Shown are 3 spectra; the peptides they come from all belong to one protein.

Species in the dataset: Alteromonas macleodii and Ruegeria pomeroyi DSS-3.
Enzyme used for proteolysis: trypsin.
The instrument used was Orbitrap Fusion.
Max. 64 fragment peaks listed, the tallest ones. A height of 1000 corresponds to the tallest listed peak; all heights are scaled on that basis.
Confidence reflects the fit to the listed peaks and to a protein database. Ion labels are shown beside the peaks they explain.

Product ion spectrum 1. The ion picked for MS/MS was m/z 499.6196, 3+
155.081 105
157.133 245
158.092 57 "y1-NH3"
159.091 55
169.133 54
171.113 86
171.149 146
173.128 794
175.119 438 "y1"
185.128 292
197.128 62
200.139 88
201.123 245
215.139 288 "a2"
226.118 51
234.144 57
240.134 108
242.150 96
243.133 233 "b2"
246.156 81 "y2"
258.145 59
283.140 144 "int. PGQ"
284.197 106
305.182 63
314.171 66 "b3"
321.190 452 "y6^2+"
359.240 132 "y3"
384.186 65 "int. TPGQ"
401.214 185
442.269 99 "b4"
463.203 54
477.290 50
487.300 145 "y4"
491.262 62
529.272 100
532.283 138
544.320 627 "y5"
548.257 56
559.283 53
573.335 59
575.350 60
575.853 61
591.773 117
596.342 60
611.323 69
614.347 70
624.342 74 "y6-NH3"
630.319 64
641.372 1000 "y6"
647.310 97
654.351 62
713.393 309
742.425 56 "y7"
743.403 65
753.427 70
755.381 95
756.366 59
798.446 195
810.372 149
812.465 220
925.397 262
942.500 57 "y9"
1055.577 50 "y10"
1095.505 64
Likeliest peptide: LEAKLEATPGQLAR
Confidence: 99%
Next best: none found
Probably mixed in: TVLSGIDYDNKDR [z=3] - b2 201.123, y4 532.283, y5 647.310, y6 810.372, y7 925.397, y9 1095.505

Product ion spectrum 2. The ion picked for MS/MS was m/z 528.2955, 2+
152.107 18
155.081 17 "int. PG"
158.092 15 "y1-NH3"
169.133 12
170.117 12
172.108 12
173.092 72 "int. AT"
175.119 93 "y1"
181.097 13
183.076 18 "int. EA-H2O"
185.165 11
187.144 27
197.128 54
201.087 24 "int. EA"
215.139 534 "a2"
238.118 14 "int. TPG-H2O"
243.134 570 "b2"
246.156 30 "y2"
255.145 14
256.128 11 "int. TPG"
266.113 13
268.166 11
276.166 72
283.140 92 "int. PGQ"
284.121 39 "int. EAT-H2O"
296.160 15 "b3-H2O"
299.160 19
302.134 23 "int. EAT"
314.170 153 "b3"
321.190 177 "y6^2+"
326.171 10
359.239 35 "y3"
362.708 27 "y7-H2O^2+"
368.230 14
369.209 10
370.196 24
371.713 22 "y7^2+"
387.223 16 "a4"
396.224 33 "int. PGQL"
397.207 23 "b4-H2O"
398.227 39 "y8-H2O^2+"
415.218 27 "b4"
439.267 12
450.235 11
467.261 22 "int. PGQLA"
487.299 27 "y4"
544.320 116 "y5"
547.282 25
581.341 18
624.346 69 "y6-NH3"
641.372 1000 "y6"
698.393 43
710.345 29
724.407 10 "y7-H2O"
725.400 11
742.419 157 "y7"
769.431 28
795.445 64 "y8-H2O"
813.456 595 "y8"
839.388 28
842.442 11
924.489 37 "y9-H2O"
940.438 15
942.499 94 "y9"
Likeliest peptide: LEATPGQLAR
Confidence: 99%
Next best: none found

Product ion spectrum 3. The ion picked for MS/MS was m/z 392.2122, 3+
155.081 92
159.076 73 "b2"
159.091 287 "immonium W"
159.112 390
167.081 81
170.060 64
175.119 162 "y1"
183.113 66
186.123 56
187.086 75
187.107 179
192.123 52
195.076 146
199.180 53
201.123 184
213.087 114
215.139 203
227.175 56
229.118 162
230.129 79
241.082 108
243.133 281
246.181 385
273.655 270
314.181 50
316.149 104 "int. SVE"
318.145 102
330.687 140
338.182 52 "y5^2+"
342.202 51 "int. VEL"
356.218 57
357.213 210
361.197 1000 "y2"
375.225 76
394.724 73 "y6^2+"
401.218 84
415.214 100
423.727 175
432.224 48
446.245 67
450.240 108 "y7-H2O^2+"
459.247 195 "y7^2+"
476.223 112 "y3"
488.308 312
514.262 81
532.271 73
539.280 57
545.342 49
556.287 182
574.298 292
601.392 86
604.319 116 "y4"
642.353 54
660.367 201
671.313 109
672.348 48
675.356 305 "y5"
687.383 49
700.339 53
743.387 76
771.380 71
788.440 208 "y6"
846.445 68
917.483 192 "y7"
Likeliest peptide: ASVELAKDWR
Confidence: 99%
Next best: none found
Probably mixed in: AGKGPYILEVK [z=3] - y2 246.181, b4 314.181, y3 375.225, y4 488.308, b6 574.298, y5 601.392, b7 687.383

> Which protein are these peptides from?
ATP-dependent protease subunit HslV (hslV, Q5LLP2, Ruegeria pomeroyi).

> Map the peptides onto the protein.
LEAKLEATPGQLAR (73-86), LEATPGQLAR (77-86), ASVELAKDWR (87-96).

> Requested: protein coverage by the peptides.
The sequence coverage is 24 of 185 residues, equal to 13%.